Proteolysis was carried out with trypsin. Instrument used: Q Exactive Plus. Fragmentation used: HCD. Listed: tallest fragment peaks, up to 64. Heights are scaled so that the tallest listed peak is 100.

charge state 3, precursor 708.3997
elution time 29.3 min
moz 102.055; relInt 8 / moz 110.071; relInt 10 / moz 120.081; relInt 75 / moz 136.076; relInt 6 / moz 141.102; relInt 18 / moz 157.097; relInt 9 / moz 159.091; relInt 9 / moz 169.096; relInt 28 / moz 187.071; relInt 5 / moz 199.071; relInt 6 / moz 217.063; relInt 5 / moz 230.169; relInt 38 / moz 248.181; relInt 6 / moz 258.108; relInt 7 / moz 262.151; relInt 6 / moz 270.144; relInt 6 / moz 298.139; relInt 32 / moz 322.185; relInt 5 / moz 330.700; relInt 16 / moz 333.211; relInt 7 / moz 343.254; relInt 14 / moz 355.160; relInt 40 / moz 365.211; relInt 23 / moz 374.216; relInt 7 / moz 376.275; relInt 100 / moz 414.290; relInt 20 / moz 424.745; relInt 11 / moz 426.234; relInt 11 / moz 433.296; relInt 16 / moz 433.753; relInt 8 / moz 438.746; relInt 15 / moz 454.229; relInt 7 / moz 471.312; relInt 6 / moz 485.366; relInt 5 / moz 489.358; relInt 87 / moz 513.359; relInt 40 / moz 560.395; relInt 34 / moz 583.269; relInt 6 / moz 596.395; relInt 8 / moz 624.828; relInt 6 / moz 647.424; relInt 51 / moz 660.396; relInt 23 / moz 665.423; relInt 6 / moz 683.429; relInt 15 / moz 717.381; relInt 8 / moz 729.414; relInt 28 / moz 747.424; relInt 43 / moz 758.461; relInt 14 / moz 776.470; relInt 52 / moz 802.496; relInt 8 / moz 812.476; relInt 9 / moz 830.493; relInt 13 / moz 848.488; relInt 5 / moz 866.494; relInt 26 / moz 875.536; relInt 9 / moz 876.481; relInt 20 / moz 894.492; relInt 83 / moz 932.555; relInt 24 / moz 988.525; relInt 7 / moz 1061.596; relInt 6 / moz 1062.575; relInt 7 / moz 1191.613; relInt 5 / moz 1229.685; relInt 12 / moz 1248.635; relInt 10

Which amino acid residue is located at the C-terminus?
Residue: lysine (K).

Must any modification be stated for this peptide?
Yes, it has a TMT 6/10/11-plex tag on the N-terminus, oxidation on M4 and a TMT 6/10/11-plex tag on K16.

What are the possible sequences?
(+229.16)-IAVM(+15.99)SFPAEGVESAIK(+229.16), 99%

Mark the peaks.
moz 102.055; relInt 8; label imm E / moz 110.071; relInt 10; label ? / moz 120.081; relInt 75; label imm F / moz 136.076; relInt 6; label ? / moz 141.102; relInt 18; label int. PA-CO / moz 157.097; relInt 9; label int. GV / moz 159.091; relInt 9; label ? / moz 169.096; relInt 28; label int. PA / moz 187.071; relInt 5; label int. EG / moz 199.071; relInt 6; label ? / moz 217.063; relInt 5; label ? / moz 230.169; relInt 38; label whole tag / moz 248.181; relInt 6; label ? / moz 258.108; relInt 7; label int. AEG / moz 262.151; relInt 6; label ? / moz 270.144; relInt 6; label ? / moz 298.139; relInt 32; label int. PAE / moz 322.185; relInt 5; label ? / moz 330.700; relInt 16; label ? / moz 333.211; relInt 7; label ? / moz 343.254; relInt 14; label b1 / moz 355.160; relInt 40; label int. PAEG / moz 365.211; relInt 23; label ? / moz 374.216; relInt 7; label ? / moz 376.275; relInt 100; label y1 / moz 414.290; relInt 20; label b2 / moz 424.745; relInt 11; label ? / moz 426.234; relInt 11; label ? / moz 433.296; relInt 16; label ? / moz 433.753; relInt 8; label ? / moz 438.746; relInt 15; label ? / moz 454.229; relInt 7; label int. PAEGV / moz 471.312; relInt 6; label ? / moz 485.366; relInt 5; label a3 / moz 489.358; relInt 87; label y2 / moz 513.359; relInt 40; label b3 / moz 560.395; relInt 34; label y3 / moz 583.269; relInt 6; label int. PAEGVE / moz 596.395; relInt 8; label b4-CH4SO / moz 624.828; relInt 6; label ? / moz 647.424; relInt 51; label y4 / moz 660.396; relInt 23; label b4 / moz 665.423; relInt 6; label ? / moz 683.429; relInt 15; label b5-CH4SO / moz 717.381; relInt 8; label ? / moz 729.414; relInt 28; label b5-H2O / moz 747.424; relInt 43; label b5 / moz 758.461; relInt 14; label y5-H2O / moz 776.470; relInt 52; label y5 / moz 802.496; relInt 8; label ? / moz 812.476; relInt 9; label ? / moz 830.493; relInt 13; label b6-CH4SO / moz 848.488; relInt 5; label ? / moz 866.494; relInt 26; label a6 / moz 875.536; relInt 9; label y6 / moz 876.481; relInt 20; label b6-H2O / moz 894.492; relInt 83; label b6 / moz 932.555; relInt 24; label y7 / moz 988.525; relInt 7; label ? / moz 1061.596; relInt 6; label y8 / moz 1062.575; relInt 7; label b8 / moz 1191.613; relInt 5; label b9 / moz 1229.685; relInt 12; label y10 / moz 1248.635; relInt 10; label b10

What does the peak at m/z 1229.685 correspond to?
Ion y10 is the peak at m/z 1229.685: the last 10 residues (PAEGVESAIK), charge 1+.

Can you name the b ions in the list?
b1, b2, b3, b4, b5, b6, b8, b9 and b10.

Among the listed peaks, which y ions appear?
y1, y2, y3, y4, y5, y6, y7, y8 and y10.

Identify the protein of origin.
Cyclin-G-associated kinase (GAK, A0A8V0YRN4), residues 448 to 463.